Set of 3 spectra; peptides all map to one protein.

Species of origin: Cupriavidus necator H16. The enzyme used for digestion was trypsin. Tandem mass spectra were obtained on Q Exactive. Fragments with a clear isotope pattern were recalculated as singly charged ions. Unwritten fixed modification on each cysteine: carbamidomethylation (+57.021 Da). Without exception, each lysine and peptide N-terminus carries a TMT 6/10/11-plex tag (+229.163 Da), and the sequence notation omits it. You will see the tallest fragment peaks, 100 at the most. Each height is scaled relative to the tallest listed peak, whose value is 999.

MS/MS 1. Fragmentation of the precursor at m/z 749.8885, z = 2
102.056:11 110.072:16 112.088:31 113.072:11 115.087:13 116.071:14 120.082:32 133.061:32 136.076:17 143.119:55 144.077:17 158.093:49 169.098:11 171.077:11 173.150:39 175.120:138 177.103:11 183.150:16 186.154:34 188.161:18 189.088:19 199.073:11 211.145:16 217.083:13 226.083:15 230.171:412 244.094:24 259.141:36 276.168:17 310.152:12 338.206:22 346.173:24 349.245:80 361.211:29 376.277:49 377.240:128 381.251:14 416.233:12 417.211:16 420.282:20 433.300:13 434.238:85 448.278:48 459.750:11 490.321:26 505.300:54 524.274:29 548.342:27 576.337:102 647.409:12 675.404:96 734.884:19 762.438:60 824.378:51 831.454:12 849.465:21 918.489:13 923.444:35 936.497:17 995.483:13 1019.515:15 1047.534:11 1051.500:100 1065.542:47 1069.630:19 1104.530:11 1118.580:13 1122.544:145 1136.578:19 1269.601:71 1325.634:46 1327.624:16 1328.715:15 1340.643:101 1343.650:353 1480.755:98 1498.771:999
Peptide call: FAGAVSSSEASTR (99%)
Annotation: {"1498.771": "p", "230.171": "cleaved tag", "1122.544": "y12", "175.120": "y1", "377.240": "b1", "576.337": "b4", "1051.500": "y11", "675.404": "b5", "434.238": "y4", "349.245": "a1", "762.438": "b6", "505.300": "b3", "824.378": "y8", "158.093": "y1-NH3", "448.278": "b2", "1065.542": "b9", "259.141": "y2-NH3", "923.444": "y9", "120.082": "Imm-F", "112.088": "Imm-R-NH3", "548.342": "a4", "346.173": "y3-NH3", "849.465": "b7", "420.282": "a2", "1136.578": "b10", "276.168": "y2", "936.497": "b8", "417.211": "y4-NH3", "1118.580": "b10-H2O", "918.489": "b8-H2O", "831.454": "b7-H2O", "647.409": "a5", "1047.534": "b9-H2O", "1104.530": "y12-H2O", "102.056": "Imm-E"}

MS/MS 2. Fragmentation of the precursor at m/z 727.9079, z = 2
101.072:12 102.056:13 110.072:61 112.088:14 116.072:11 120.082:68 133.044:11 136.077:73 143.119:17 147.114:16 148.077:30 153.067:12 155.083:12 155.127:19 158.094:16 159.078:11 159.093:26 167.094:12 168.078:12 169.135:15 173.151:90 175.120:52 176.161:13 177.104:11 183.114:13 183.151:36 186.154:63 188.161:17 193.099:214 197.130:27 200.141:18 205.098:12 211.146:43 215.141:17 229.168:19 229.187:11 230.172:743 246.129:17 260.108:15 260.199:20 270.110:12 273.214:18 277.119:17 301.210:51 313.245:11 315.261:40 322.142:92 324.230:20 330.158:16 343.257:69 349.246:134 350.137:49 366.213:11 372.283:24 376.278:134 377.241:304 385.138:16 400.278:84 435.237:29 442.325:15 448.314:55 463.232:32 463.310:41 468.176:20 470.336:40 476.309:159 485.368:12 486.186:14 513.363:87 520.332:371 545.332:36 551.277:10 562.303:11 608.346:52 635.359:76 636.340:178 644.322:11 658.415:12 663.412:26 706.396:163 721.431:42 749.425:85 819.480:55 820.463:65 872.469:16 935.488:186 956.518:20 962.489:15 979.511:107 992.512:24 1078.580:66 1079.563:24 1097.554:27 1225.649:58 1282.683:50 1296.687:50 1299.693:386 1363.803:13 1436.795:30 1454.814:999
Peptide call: FVCIADGSK (99%)
Annotation: {"1454.814": "p", "230.172": "cleaved tag", "520.332": "y3", "377.241": "b1", "935.488": "b6", "636.340": "b3", "706.396": "y5", "476.309": "b2", "376.278": "y1", "349.246": "a1", "979.511": "y7", "749.425": "b4", "635.359": "y4", "120.082": "Imm-F", "1078.580": "y8", "820.463": "b5", "819.480": "y6", "448.314": "a2", "608.346": "a3", "721.431": "a4", "463.310": "y2", "992.512": "b7", "962.489": "y7-NH3", "133.044": "Imm-C(cam)"}

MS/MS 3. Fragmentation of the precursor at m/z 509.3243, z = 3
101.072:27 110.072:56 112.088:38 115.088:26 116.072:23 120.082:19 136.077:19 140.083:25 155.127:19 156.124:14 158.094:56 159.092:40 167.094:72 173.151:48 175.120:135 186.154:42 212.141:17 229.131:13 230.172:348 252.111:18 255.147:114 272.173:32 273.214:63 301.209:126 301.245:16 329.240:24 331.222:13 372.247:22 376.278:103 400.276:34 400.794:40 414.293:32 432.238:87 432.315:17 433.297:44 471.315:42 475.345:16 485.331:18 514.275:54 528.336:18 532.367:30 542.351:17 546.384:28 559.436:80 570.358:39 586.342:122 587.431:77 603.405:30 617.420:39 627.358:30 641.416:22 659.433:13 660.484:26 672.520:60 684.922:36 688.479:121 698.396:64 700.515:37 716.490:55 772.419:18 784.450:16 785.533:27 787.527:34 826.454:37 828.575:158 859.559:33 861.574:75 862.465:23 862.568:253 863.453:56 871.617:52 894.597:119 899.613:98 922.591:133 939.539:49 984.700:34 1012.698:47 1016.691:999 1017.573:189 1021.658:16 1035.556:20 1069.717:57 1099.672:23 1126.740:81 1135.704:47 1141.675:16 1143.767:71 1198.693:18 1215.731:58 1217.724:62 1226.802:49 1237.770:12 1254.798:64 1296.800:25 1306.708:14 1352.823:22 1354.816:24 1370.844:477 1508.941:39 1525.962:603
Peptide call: KLQALGGQPR (99%)
Annotation: {"1525.962": "p", "230.172": "cleaved tag", "828.575": "b3", "175.120": "y1", "255.147": "y2-NH3", "899.613": "b4", "1126.740": "b7", "559.436": "a1", "587.431": "b1", "1254.798": "b8", "698.396": "y7", "672.520": "a2", "1069.717": "b6", "158.094": "y1-NH3", "514.275": "y5", "871.617": "a4", "939.539": "y9", "1226.802": "a8", "1012.698": "b5", "112.088": "Imm-R-NH3", "826.454": "y8", "700.515": "b2", "984.700": "a5", "272.173": "y2", "627.358": "y6", "101.072": "Imm-Q", "229.131": "y4^2", "1237.770": "b8-NH3"}

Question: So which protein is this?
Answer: Ribose-5-phosphate isomerase A (rpiA, Q0K980).

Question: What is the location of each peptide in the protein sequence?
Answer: FAGAVSSSEASTR (50-62), FVCIADGSK (117-125), KLQALGGQPR (150-159).

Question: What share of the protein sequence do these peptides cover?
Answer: The peptides include 32 of the 228 residues of the protein (14%).